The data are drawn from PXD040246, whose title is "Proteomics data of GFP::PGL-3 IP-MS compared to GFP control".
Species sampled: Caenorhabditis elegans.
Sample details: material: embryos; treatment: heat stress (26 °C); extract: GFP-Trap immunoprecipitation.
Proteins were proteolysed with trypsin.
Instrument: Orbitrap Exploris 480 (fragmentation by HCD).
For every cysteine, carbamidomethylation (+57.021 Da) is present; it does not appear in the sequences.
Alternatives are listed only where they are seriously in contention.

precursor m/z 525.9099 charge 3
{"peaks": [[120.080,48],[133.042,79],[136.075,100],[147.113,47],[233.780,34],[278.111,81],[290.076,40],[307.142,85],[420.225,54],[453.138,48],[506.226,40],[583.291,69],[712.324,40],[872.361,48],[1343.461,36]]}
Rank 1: YNVDLVCEYLCK - 99%
Formula: C69H106N16O22S2
Theoretical neutral mass: 1574.7109 Da
Bonds covered: 7 of 11
Protein match: protein-synthesizing GTPase (eif-2gamma, Q95XR0)
Measured neutral mass: 1574.708 Da
Peak assignments:
| m/z | ion |
|---|---|
| 147.113 | y1 |
| 307.142 | y2 |
| 420.225 | y3 |
| 583.291 | y4 |
| 712.324 | y5 |
| 872.361 | y6 |
| 278.111 | b2 |
| 133.042 | immonium C(cam) |
| 136.075 | immonium Y |